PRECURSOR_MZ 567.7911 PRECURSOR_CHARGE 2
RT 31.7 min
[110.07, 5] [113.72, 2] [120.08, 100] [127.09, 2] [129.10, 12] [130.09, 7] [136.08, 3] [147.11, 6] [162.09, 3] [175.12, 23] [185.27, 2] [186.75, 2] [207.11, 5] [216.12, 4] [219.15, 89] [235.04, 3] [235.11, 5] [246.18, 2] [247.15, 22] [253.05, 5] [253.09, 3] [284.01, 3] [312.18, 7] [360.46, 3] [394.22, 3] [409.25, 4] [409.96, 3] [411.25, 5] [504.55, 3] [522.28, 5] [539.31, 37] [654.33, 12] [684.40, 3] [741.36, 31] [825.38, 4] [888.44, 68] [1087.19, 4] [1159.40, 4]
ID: FVFSDQVHR (99%)
Modifications: none | Elemental formula: C52H75N15O14 | Precursor error: +5.2 ppm | Cleavages seen: 7 of 8 | Protein's organism: Homo sapiens | Measured neutral mass: 1133.568 Da | Order taken from the database: F1-V2
Explained peaks:
[110.07, 5][Imm-H] [113.72, 2][n/a] [120.08, 100][Imm-F] [127.09, 2][n/a] [129.10, 12][n/a] [130.09, 7][n/a] [136.08, 3][n/a] [147.11, 6][n/a] [162.09, 3][n/a] [175.12, 23][y1] [185.27, 2][n/a] [186.75, 2][n/a] [207.11, 5][internal FS-28] [216.12, 4][n/a] [219.15, 89][a2] [235.04, 3][n/a] [235.11, 5][internal FS] [246.18, 2][n/a] [247.15, 22][b2] [253.05, 5][n/a] [253.09, 3][n/a] [284.01, 3][n/a] [312.18, 7][y2] [360.46, 3][n/a] [394.22, 3][b3] [409.25, 4][n/a] [409.96, 3][n/a] [411.25, 5][y3] [504.55, 3][n/a] [522.28, 5][y4-17] [539.31, 37][y4] [654.33, 12][y5] [684.40, 3][n/a] [741.36, 31][y6] [825.38, 4][n/a] [888.44, 68][y7] [1087.19, 4][n/a] [1159.40, 4][n/a]

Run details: In terms of species, the sample is from Homo sapiens. Peptides were generated by digestion with trypsin. Fragmentation: HCD.